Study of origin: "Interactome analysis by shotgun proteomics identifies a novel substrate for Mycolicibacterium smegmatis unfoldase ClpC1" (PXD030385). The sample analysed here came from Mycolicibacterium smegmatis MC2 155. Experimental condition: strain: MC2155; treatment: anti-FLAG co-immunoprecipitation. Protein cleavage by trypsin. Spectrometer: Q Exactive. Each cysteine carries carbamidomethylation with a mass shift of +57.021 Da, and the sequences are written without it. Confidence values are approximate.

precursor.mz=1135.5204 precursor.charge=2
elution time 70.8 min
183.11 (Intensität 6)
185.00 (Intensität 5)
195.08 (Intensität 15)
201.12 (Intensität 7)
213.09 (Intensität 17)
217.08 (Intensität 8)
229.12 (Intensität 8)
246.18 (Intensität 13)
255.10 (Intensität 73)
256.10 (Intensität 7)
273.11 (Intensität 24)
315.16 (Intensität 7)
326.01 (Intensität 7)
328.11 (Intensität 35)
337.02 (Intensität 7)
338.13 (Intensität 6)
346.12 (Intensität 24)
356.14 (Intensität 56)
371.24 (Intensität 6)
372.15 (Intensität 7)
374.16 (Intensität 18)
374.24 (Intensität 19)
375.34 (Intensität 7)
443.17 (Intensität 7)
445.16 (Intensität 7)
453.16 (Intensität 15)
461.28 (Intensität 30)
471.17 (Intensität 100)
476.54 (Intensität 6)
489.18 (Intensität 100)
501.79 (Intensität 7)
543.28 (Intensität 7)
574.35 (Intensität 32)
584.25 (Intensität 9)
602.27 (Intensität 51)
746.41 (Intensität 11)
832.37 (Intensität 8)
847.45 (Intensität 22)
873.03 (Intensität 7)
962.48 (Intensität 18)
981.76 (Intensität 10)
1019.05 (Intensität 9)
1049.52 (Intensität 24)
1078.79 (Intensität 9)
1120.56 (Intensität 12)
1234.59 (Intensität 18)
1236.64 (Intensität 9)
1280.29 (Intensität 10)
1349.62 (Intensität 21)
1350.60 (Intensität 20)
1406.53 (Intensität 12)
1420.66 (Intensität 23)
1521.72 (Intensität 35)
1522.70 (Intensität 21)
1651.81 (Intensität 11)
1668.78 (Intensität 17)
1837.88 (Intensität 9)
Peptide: [+42.0106]-TETDLFTADNASDTGDLSGAVK, 0.99
Mods: acetylation on the N-terminus
Theoretical neutral mass: 2269.0234 Da
Precursor error: +1.3 ppm
Bond coverage: 17 of 21
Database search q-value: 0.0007
Organism: Mycolicibacterium smegmatis
Neutral mass: 2269.026 Da
Order not shown by the fragments: T1-E2, G15-D16, G19-A20, V21-K22
Fragment assignments: 471.17 (b4-H2O), 489.18 (b4), 255.10 (b2-H2O), 356.14 (b3-H2O), 602.27 (b5), 1521.72 (y16), 328.11 (int ETD-H2O), 574.35 (y6), 461.28 (y5), 1049.52 (y11), 346.12 (int ETD), 273.11 (b2), 1420.66 (y15), 847.45 (y9), 1349.62 (y14), 374.24 (y4), 374.16 (b3), 962.48 (y10), 1234.59 (y13), 1668.78 (y17), 246.18 (y2), 1120.56 (y12), 1406.53 (b13-NH3), 746.41 (y8), 584.25 (b5-H2O), 229.12 (int DL), 217.08 (int TD), 832.37 (b7-H2O), 372.15 (int ADNA)